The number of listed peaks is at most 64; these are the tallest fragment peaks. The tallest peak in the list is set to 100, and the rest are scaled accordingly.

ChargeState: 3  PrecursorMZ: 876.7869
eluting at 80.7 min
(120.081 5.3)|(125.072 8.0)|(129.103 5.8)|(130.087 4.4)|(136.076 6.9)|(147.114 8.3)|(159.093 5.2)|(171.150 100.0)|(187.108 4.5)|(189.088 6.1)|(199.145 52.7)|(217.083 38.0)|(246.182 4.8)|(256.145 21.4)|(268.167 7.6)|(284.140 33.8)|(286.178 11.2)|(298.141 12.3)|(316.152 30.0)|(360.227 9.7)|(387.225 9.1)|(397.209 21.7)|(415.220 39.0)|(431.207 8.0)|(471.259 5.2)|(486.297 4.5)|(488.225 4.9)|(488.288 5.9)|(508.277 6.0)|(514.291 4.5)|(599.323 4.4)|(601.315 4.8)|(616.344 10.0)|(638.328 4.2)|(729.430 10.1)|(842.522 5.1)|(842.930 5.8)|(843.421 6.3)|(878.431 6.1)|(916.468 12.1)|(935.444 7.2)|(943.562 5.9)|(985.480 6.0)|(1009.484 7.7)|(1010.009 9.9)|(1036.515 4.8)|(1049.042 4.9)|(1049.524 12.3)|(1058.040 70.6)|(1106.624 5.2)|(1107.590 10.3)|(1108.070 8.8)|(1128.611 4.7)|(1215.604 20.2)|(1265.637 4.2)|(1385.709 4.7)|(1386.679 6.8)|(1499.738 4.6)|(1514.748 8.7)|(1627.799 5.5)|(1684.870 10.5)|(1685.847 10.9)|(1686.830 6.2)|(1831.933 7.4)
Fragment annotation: 147.11 = y1, 246.18 = y2, 360.23 = y3, 488.29 = y4, 616.34 = y5, 729.43 = y6, 842.52 = y7, 943.56 = y8, 1106.62 = y9, 1385.71 = y11, 1514.75 = y12, 1684.87 = y14, 842.93 = y14(2+), 1831.93 = y15, 916.47 = y15(2+), 1058.04 = y17(2+), 1215.60 = y20(2+), 199.15 = b2, 286.18 = b3, 415.22 = b4, 514.29 = b5, 129.10 = y1-H2O, 130.09 = y1-NH3, 471.26 = y4-NH3, 599.32 = y5-NH3, 1049.04 = y17-H2O(2+), 1049.52 = y17-NH3(2+), 268.17 = b3-H2O, 397.21 = b4-H2O, 171.15 = a2, 387.23 = a4, 486.30 = a5, 187.11 = internal VS, 189.09 = internal SE-CO, 217.08 = internal SE, 256.15 = internal PW-CO, 284.14 = internal PW, 298.14 = internal VSE-H2O, 316.15 = internal VSE, 431.21 = internal PWF, 601.32 = internal PWFGI, 120.08 = imm F, 136.08 = imm Y, 159.09 = imm W
Proposed peptide: VVSEVPWFGIEQEYTLLQQNVK with a sodium ion in place of a proton (+21.982 Da) (unlocalised), probability 0.90

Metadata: Digest: trypsin. Ion dissociation was performed by HCD.